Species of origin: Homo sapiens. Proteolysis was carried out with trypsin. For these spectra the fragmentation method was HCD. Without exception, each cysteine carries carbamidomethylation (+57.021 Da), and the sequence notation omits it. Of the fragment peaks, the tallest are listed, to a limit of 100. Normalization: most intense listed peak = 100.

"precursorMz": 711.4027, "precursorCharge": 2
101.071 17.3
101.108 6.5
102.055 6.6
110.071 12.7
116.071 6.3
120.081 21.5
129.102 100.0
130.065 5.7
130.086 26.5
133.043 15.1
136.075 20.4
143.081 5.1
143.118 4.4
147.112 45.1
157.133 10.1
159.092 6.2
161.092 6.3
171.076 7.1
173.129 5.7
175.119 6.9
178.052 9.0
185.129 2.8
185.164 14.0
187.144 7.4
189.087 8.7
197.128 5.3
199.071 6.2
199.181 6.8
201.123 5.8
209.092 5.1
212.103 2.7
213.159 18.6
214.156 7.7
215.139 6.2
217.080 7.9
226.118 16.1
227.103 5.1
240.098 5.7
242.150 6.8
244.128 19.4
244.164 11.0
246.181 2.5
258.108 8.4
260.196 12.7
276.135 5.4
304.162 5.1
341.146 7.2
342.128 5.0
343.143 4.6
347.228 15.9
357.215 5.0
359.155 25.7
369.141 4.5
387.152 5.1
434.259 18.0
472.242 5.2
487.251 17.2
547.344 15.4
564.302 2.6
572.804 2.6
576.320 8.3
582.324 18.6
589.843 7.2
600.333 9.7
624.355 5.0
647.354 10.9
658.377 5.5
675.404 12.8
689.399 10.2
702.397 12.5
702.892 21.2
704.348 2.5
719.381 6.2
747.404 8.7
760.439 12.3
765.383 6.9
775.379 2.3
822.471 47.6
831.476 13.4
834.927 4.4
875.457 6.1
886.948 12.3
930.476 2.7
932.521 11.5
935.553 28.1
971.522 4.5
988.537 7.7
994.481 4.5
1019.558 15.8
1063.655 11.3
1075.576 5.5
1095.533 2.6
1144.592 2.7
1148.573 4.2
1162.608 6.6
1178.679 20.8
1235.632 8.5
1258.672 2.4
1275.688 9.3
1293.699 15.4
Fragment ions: 147.112 is y1 +K | 260.196 is y2 +L | 347.228 is y3 +S | 434.259 is y4 +S | 547.344 is y5 +L | 675.404 is y6 +Q | 822.471 is y7 +F | 935.553 is y8 +L | 1063.655 is y9 +K | 1178.679 is y10 +D | 589.843 is y10^2 | 1293.699 is y11 +D | 647.354 is y11^2 | 244.128 is b2 +KD | 359.155 is b3 +D | 487.251 is b4 +K | 600.333 is b5 +L | 747.404 is b6 +F | 875.457 is b7 +Q | 988.537 is b8 +L | 1075.576 is b9 +S | 1162.608 is b10 +S | 1275.688 is b11 +L | 129.102 is y1-18 | 130.086 is y1-17 | 658.377 is y6-17 | 226.118 is b2-18 | 227.103 is b2-17 | 341.146 is b3-18 | 342.128 is b3-17 | 582.324 is b5-18 | 971.522 is b8-17 | 1144.592 is b10-18 | 572.804 is b10-18^2 | 1258.672 is b11-17 | 101.108 is a1 | 702.397 is prec-18^2 | 702.892 is prec-17^2 | 173.129 is internal-LS-28 | 201.123 is internal-LS | 214.156 is internal-QL-28 | 242.150 is internal-QL | 276.135 is internal-FQ | 357.215 is internal-DKL | 472.242 is internal-DDKL | 101.071 is Q immonium | 120.081 is F immonium
Proposed peptides:
- KDDKLFQLSSLK	secure, 99%
Elemental formula: C64H108N16O20 | Precursor error: -1.2 ppm | Source protein: Fibrous sheath-interacting protein 2 (FSIP2, Q5CZC0) | Location: 5622-5633 | Observed mass: 1420.791 Da